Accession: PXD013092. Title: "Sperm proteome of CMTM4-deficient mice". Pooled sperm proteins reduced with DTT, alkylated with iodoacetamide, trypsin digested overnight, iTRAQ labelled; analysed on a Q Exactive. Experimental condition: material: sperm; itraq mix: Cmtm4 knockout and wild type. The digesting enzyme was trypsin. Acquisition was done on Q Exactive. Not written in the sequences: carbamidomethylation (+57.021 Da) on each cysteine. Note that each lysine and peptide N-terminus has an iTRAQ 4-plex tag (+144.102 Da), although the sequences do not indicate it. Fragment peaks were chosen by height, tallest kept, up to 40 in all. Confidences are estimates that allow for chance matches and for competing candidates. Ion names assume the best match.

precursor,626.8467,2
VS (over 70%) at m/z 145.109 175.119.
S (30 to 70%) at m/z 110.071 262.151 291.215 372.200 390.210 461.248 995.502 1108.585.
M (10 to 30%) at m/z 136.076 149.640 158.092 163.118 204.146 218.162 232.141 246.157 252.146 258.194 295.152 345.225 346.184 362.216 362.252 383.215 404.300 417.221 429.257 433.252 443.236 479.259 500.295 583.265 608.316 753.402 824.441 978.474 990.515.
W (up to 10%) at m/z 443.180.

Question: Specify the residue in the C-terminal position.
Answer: R = arginine.

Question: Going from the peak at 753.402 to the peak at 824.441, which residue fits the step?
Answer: Observed difference: 71.039. Matching residue: alanine (A). Residue mass: 71.037.

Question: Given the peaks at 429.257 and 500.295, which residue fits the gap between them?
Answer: Delta = 71.038; match: alanine (A) (residue mass 71.037).

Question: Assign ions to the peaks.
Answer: [(175.119, "y1 +R"), (383.215, "y3 +AH"), (753.402, "y6 +LQE"), (824.441, "y7 +A"), (995.502, "y9 +GN"), (258.194, "b1 +I"), (429.257, "b3 +GN"), (500.295, "b4 +A"), (158.092, "y1-NH3"), (295.152, "y2-NH3"), (978.474, "y9-NH3"), (110.071, "imm H"), (145.109, "cleaved tag")]

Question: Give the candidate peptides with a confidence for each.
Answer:
1. IGNALQEAHR | 99%